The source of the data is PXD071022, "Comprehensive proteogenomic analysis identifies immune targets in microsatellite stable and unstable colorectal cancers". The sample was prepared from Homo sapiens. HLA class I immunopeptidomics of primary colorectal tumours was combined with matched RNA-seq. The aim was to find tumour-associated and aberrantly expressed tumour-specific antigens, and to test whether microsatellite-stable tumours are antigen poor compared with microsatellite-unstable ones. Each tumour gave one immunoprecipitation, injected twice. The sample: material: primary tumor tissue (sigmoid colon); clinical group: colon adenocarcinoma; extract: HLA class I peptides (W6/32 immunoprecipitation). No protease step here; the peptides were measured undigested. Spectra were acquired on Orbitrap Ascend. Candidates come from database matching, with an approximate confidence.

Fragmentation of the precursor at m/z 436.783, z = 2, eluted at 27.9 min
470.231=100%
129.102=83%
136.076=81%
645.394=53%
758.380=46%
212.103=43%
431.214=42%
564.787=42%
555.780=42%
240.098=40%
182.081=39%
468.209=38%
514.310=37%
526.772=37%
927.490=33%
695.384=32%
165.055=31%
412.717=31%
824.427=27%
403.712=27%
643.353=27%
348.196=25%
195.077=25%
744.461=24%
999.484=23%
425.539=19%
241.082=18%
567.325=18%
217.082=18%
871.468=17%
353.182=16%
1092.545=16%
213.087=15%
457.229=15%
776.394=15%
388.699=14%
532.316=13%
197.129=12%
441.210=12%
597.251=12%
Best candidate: KVLGSIAGK (good, 85%); or something else (speculative, 15%)
PTMs: none | Calculated monoisotopic mass: 871.5491 Da | Explained intensity: 14% | Bond coverage: 3 of 8 | Species: Homo sapiens | Neutral mass: 871.551 Da | Order taken from the database: G4-K9
What each peak is: 532.316 is y6, 645.394 is y7 +L, 744.461 is y8 +V, 129.102 is y1-H2O